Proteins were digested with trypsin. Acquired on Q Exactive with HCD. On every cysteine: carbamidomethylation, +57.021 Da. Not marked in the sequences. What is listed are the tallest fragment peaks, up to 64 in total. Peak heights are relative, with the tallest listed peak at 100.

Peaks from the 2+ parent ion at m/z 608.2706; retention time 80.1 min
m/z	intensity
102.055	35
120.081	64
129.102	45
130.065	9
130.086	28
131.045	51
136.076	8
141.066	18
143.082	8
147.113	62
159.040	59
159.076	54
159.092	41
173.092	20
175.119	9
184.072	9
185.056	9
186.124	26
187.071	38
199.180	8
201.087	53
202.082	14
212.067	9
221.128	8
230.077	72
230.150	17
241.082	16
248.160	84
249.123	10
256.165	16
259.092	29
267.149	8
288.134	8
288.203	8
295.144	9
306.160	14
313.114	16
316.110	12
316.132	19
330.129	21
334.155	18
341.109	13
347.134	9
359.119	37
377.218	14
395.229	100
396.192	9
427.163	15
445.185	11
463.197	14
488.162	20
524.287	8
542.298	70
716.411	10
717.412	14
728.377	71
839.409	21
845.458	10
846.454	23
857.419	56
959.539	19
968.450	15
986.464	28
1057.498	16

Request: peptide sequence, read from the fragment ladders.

For the precursor at m/z 608.2706 in charge state 2+, the neutral mass is 1214.527 Da.

Take water plus a proton (19.018) as the start and read the y series from the C-terminus:
y1 147.113: +128.095 = K
y2 248.160: +101.047 = T
y3 395.229: +147.069 = F
y4 542.298: +147.069 = F
y5 728.377: +186.079 = W
y6 857.419: +129.042 = E
y7 986.464: +129.045 = E
y8 1057.498: +71.034 = A
Beyond the last y ion, up to the whole peptide (MH+): 158.04 = D with the terminal +43.01

b series, read from the N-terminus, beginning at a proton (1.007):
b1 159.040: +158.033 = D with the terminal +43.01
b2 230.077: +71.037 = A
b3 359.119: +129.042 = E
b4 488.162: +129.043 = E

Assigned peptide (carb)-DAEEWFFTK, theoretical mass 1214.524 Da.

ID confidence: probable
Fragment assignments: 102.055 immonium E; 120.081 immonium F; 129.102 y1-H2O; 130.086 y1-NH3; 131.045 a1; 147.113 y1; 159.040 b1; 159.092 immonium W; 173.092 internal AE-CO; 201.087 internal AE; 202.082 a2; 212.067 b2-H2O; 221.128 internal FT-CO; 230.077 b2; 230.150 y2-H2O; 241.082 internal EE-H2O; 248.160 y2; 249.123 internal FT; 259.092 internal EE; 267.149 internal FF-CO; 288.134 internal EW-CO; 295.144 internal FF; 306.160 internal WF-CO; 316.132 internal EW; 330.129 internal AEE; 334.155 internal WF; 341.109 b3-H2O; 359.119 b3; 377.218 y3-H2O; 395.229 y3; 396.192 internal FFT; 445.185 internal EWF-H2O; 463.197 internal EWF; 488.162 b4; 524.287 y4-H2O; 542.298 y4; 728.377 y5; 839.409 y6-H2O; 857.419 y6; 968.450 y7-H2O; 986.464 y7; 1057.498 y8